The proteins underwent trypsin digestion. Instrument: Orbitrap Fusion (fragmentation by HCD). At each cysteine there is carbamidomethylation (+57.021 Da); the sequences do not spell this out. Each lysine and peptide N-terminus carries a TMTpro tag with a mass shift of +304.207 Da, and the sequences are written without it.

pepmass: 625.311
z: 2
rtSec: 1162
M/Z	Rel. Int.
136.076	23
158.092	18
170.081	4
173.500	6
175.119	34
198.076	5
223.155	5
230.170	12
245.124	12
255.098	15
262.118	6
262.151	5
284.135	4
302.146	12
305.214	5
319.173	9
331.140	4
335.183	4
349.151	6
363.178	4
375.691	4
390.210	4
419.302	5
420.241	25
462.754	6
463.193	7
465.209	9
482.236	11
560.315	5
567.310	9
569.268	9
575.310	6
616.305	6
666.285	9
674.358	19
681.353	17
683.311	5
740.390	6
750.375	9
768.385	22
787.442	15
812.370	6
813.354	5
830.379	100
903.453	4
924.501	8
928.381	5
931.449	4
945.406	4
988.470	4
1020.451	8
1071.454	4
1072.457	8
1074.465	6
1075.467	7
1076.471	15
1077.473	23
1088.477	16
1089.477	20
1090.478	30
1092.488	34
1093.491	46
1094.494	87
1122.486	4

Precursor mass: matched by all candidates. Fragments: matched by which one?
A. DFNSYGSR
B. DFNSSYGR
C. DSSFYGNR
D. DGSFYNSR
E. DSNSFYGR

A
b and y ions matched: 13 for A, 9 for B, 3 for C, 5 for D and 3 for E.

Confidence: near certain
Ion assignments:
mz,ion
136.076,Imm-Y
158.092,y1-17
175.119,y1
245.124,y2-17
262.118,internal FN
262.151,y2
302.146,y3-17
305.214,tag ion
319.173,y3
331.140,internal FNS-18
349.151,internal FNS
420.241,b1
465.209,y4-17
482.236,y4
567.310,b2
569.268,y5
616.305,precursor-18^2
666.285,y6-17
681.353,b3
683.311,y6
740.390,a4
750.375,b4-18
768.385,b4
812.370,y7-18
813.354,y7-17
830.379,y7
903.453,a5
931.449,b5
988.470,b6